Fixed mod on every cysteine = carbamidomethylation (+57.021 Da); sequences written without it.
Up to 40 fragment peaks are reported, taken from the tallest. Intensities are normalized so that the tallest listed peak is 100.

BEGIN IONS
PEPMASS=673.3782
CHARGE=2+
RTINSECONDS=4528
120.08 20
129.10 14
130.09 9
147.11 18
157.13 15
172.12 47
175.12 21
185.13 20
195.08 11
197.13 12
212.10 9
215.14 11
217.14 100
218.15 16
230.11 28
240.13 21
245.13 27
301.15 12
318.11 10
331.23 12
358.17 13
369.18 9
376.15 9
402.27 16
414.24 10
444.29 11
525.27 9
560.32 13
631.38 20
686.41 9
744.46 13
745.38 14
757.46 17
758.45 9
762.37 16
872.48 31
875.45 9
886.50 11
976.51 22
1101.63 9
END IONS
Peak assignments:
ion	m/z
y1-H2O+	129.10
y1-NH3+	130.09
y1+	147.11
a2+	217.14
y2+	218.15
b2+	245.13
int. TQA	301.15
y3+	331.23
int. TQQ	358.17
y4+	402.27
int. LTQA	414.24
y6+	631.38
y7+	744.46
y10+	1101.63
Peptide matches: {"MITQQLTQALAK": "50%", "MITQQITQALAK": "50%"}
The sequence fits with Ile and with Leu.
Neutral mass: 1344.742 Da

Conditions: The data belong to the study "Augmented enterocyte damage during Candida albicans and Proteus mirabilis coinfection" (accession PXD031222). The study covers Candida albicans and Proteus mirabilis HI4320. The study asks why coinfection of enterocytes with Candida albicans and Proteus mirabilis causes more host cell damage than either microbe alone. For proteomics, P. mirabilis was grown in plain cell culture medium (KBM) or in Candida-conditioned KBM (CCM) for 5 h. Bacterial pellets (proteome) and supernatants (secretome) were analysed to compare hemolysin HpmA abundance. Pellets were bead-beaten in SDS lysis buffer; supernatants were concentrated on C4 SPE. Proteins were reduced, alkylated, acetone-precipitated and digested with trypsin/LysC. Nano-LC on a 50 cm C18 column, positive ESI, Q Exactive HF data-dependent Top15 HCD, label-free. Experimental condition: strain: HI4320; medium: KBM cell culture medium; treatment: none (unconditioned medium); time: 5 h. Enzymatic digestion was performed using trypsin. The mass spectrometer used for acquisition was Q Exactive HF.